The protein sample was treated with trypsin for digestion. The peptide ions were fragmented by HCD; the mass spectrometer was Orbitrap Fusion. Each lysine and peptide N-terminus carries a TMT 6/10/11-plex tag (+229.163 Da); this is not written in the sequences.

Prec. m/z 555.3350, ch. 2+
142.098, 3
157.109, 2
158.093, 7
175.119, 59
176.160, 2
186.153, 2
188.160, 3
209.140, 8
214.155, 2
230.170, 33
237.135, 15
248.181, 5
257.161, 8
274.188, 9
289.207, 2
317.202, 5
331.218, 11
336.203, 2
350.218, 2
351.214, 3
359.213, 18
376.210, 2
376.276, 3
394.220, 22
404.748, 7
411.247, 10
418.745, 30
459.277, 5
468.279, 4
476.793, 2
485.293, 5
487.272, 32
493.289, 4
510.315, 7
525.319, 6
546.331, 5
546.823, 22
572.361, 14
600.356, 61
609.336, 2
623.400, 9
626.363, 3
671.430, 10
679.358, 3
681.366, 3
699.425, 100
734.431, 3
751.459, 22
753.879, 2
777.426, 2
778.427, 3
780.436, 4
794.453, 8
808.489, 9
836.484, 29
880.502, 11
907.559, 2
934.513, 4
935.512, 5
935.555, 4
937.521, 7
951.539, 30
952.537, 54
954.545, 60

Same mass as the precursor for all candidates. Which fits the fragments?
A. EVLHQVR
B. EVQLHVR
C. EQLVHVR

(C)
Totals of matched b and y ions: 8 for A, 10 for B and 14 for C.

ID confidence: very strong, 99%
Peak assignments: {"157.109": "y1-18", "158.093": "y1-17", "175.119": "y1", "209.140": "internal VH-28", "230.170": "cleaved tag", "237.135": "internal VH", "257.161": "y2-17", "274.188": "y2", "331.218": "a1", "336.203": "internal VHV", "350.218": "internal LVH", "359.213": "b1", "394.220": "y3-17", "411.247": "y3", "418.745": "b5^2", "459.277": "a2", "468.279": "b6^2", "487.272": "b2", "493.289": "y4-17", "510.315": "y4", "546.331": "precursor-18^2", "546.823": "precursor-17^2", "572.361": "a3", "600.356": "b3", "623.400": "y5", "671.430": "a4", "699.425": "b4", "734.431": "y6-17", "751.459": "y6", "808.489": "a5", "836.484": "b5", "907.559": "a6", "935.555": "b6"}